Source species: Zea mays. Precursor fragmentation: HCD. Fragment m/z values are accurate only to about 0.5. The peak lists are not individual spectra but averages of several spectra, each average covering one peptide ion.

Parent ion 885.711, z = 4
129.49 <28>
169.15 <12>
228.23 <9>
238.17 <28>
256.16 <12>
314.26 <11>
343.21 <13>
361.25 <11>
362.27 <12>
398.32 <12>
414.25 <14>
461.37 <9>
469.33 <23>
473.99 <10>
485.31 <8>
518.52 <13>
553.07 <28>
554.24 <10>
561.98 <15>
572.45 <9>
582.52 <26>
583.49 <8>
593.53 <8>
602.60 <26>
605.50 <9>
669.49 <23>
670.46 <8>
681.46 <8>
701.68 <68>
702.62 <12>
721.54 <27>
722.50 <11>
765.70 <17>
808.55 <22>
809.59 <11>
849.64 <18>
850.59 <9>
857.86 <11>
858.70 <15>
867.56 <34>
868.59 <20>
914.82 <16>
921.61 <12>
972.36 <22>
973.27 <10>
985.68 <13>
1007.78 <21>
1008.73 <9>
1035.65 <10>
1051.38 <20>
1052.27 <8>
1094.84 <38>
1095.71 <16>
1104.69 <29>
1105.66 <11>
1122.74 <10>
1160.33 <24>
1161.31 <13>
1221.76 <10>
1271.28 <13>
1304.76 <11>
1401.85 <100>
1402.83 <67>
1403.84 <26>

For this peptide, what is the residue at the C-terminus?
The residue is lysine (K).

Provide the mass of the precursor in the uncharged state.
The expression (m/z − 1.00728) × 4 evaluates to 3538.815 Da.

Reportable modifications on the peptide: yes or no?
Negative.

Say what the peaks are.
362.27 y4; 398.32 b3; 461.37 y5; 469.33 b4; 518.52 b10++; 561.98 b11++; 582.52 b5; 583.49 b5 isotope; 669.49 b6; 670.46 b6 isotope; 701.68 y14++; 721.54 y7; 722.50 y7 isotope; 765.70 y15++; 808.55 y8; 809.59 y8 isotope; 867.56 b8; 868.59 b8 isotope; 914.82 y18++; 921.61 y9; 972.36 y19++; 1007.78 y20++; 1035.65 b10; 1051.38 y21++; 1094.84 y22++; 1104.69 b11-H2O; 1105.66 b11-H2O isotope; 1122.74 b11; 1160.33 y23++; 1221.76 b12; 1304.76 y13; 1401.85 y14; 1402.83 y14 isotope

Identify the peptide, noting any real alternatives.
FIHAISPTPASVMSSADINAKPPNATLSPYVGSAK
Probability: 99%

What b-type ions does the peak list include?
b3, b4, b5, b6, b8, b10, b11 and b12.

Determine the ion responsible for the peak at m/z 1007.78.
m/z: 1007.78 | Ion: y20++ | Description: the last 20 residues (ADINAKPPNATLSPYVGSAK), charge 2+

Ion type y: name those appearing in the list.
y4, y5, y7, y8, y9, y13, y14, y15, y18, y19, y20, y21, y22 and y23.

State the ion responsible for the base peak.
The peak at m/z 1401.85 comes from y14, that is, the last 14 residues (PPNATLSPYVGSAK), charge 1+.